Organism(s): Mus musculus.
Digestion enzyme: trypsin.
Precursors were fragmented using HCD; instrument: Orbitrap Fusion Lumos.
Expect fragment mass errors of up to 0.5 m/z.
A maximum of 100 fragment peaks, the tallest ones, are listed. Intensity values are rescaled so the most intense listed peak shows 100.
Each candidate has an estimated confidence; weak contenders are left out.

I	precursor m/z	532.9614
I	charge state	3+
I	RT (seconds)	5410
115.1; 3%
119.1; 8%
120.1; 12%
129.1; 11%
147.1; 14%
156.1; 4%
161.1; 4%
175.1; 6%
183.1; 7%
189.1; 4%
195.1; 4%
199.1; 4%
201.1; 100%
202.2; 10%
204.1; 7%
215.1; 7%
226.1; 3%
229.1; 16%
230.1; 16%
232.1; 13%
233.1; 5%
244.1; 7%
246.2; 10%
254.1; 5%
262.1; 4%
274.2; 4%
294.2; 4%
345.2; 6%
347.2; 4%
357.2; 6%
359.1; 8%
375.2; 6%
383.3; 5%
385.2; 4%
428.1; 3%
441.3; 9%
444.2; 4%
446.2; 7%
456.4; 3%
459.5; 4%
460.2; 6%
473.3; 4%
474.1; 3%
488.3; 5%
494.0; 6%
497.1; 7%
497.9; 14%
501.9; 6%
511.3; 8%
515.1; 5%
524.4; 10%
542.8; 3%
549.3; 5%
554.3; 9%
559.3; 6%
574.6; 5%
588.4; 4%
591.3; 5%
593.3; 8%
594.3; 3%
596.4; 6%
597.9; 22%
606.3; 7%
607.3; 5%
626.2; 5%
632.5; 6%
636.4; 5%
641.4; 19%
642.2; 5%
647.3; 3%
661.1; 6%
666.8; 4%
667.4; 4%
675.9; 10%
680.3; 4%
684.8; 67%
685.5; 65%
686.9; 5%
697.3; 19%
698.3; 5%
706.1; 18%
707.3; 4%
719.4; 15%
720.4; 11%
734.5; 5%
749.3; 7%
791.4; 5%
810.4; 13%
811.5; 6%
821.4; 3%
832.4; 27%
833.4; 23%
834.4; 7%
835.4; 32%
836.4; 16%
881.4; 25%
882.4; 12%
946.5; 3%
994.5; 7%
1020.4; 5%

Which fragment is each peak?
175.1: y1, 201.1: a2, 229.1: b2, 246.2: y2, 441.3: y8^2, 497.9: y9^2, 511.3: y4, 554.3: y10^2, 597.9: y11^2, 626.2: y5, 641.4: y12^2, 675.9: y13-18^2, 680.3: y6-17, 684.8: y13^2, 697.3: y6, 810.4: y7, 811.5: y7 isotope, 881.4: y8, 882.4: y8 isotope, 994.5: y9

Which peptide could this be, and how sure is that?
1. DISSSLIALADKHAR	99%

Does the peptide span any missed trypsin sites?
Yes, 1; the enzyme did not cut after K12.